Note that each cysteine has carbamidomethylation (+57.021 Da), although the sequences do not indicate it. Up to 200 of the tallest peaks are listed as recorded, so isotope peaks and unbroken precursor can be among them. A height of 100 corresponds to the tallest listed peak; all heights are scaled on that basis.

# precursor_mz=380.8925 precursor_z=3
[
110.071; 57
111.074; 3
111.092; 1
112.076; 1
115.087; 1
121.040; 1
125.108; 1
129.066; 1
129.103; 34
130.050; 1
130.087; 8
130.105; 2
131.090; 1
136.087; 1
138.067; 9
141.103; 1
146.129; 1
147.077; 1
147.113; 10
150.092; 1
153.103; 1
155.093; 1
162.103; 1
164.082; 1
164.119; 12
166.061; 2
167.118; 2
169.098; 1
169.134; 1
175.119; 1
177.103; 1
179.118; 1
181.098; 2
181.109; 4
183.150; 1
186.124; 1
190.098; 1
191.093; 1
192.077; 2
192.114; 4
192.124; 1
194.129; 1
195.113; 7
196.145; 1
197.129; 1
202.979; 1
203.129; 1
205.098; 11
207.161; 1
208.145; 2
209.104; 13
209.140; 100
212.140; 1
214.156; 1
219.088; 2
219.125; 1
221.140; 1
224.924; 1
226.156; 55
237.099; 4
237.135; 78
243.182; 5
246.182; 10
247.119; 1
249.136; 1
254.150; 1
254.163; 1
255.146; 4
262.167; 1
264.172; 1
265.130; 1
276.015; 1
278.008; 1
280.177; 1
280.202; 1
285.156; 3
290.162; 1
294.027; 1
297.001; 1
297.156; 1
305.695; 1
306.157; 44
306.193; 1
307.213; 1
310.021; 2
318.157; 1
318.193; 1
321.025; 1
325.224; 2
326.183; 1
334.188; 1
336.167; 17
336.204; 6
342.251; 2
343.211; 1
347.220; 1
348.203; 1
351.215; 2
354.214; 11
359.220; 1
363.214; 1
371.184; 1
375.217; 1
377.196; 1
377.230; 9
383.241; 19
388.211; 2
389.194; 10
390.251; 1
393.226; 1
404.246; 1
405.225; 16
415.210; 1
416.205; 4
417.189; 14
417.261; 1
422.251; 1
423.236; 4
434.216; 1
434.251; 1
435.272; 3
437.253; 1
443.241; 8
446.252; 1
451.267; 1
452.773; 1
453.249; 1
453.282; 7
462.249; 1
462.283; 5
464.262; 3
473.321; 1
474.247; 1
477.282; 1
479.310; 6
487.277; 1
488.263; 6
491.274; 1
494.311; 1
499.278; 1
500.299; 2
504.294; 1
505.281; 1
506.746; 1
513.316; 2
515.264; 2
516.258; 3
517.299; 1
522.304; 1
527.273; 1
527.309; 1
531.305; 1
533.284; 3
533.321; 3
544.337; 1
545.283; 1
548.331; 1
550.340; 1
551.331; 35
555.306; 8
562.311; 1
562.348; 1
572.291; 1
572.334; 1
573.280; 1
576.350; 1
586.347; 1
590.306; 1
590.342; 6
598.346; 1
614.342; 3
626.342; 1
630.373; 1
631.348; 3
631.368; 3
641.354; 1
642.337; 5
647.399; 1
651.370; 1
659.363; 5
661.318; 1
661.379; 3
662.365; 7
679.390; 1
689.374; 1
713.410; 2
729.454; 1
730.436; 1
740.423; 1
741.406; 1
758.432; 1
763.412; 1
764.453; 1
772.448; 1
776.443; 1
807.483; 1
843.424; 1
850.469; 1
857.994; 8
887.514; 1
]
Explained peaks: 147.113 is y1; 246.182 is y2; 383.241 is y3; 192.124 is y3++; 551.331 is y5; 679.390 is y6; 807.483 is y7; 404.246 is y7++; 452.773 is y8++; 237.135 is b2; 334.188 is b3; 462.283 is b4; 590.342 is b5; 758.432 is b7; 129.103 is y1-H2O; 130.087 is y1-NH3; 437.253 is y4-NH3; 662.365 is y6-NH3; 887.514 is y8-NH3; 219.125 is b2-H2O; 572.334 is b5-H2O; 740.423 is b7-H2O; 741.406 is b7-NH3; 209.140 is a2; 306.193 is a3; 562.348 is a5; 730.436 is a7; 375.217 is precursor-NH3+++; 141.103 is internal-PA-CO; 169.098 is internal-PA; 169.134 is internal-VP-CO; 181.109 is internal-AH-CO; 197.129 is internal-VP; 209.104 is internal-AH; 226.156 is internal-PK; 297.156 is internal-QPA; 306.157 is internal-PAH; 325.224 is internal-VPK; 354.214 is internal-PKQ; 405.225 is internal-PAHV; 434.216 is internal-QPAH; 451.267 is internal-PKQP; 453.282 is internal-VPKQ; 522.304 is internal-PKQPA; 659.363 is internal-PKQPAH; 110.071 is imm(H); 111.074 is imm(H) M+1; 112.076 is imm(H) M+2; 130.105 is y1-H2O M+1; 131.090 is y1-NH3 M+1
Putative peptide: HVPKQPAHVK
Estimated confidence: very high
PTMs: none
Molecular formula: C52H85N17O12
Precursor mass error: -0.6 ppm
Matched intensity: 67%
Backbone bonds with an ion: 7 of 9
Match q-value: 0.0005
Organism: Caenorhabditis elegans
Termini: one end was not made by the enzyme
Residues the ladder does not order: H1-V2, P6-A7

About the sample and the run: The sample material stems from Caenorhabditis elegans. Meiotic nuclei isolated from young adults; anti-HA immunoprecipitation of SYP-4::HA, SDS-PAGE, in-gel trypsin or chymotrypsin digestion; nanoLC C18 (HSS T3) coupled to Orbitrap Fusion Lumos, positive mode, data-dependent MS/MS; Mascot search with phospho (STY). The sample: strain: syp-4::ha(ie29); gfp::cosa-1(meIs8); genotype: HA-tagged SYP-4, GFP-tagged COSA-1; material: meiotic nuclei from germline; time: young adult (48 hours after L1); medium: peptone-enriched nematode growth medium with E. coli OP50; treatment: bait: anti-HA antibody (SYP-4::HA); extract: anti-HA immunoprecipitation, in-gel digestion. The digest was prepared with chymotrypsin.